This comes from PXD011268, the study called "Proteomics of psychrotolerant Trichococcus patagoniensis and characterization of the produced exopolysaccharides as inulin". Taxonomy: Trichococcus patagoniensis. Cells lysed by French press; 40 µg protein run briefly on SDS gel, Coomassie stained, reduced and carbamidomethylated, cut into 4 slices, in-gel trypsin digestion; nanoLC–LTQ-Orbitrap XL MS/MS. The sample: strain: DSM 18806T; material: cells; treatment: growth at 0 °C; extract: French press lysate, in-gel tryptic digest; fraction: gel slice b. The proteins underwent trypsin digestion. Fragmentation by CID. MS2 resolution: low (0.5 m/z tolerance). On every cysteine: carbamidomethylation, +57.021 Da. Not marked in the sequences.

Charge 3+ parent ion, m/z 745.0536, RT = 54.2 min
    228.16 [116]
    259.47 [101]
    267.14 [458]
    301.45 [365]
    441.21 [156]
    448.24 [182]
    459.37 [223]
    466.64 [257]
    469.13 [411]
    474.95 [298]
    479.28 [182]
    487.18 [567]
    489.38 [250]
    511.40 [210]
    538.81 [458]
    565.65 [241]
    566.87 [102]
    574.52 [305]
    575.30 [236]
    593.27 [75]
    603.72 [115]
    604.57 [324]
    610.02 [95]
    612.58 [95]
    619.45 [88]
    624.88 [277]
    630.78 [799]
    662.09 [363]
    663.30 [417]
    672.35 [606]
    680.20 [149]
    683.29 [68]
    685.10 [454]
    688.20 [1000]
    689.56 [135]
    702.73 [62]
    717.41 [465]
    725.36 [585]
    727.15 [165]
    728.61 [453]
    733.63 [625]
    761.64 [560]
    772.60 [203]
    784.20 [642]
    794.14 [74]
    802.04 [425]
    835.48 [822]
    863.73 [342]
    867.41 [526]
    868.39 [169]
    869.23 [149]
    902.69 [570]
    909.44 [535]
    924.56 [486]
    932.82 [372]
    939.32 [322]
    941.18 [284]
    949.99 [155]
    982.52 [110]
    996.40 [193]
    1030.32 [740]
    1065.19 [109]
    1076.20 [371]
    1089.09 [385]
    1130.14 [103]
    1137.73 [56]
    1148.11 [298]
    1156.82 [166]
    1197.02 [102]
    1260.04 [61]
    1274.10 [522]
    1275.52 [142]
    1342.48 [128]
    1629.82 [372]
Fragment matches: 489.38 = y4 | 574.52 = b10(2+) | 604.57 = y5 | 630.78 = b11(2+) | 683.29 = b6 | 717.41 = y6 | 725.36 = y13(2+) | 784.20 = b7 | 902.69 = y8 | 939.32 = y17(2+) | 996.40 = y18(2+) | 1030.32 = b19(2+) | 1629.82 = b15
Potential peptides:
- LEIPDDTLSYIAGQIDSNIR [0.99]
PTMs: none
Elemental formula: C97H157N25O35
Monoisotopic mass: 2232.1274 Da
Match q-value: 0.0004
Source protein: Chromosomal replication initiator protein DnaA (dnaA, A0A2T5IIL0)
Organism: Trichococcus patagoniensis
Neutral mass: 2232.139 Da
Order not fixed by the main ion series: L1-E2, P4-D6, L8-Y10, G13-Q14, S17-I19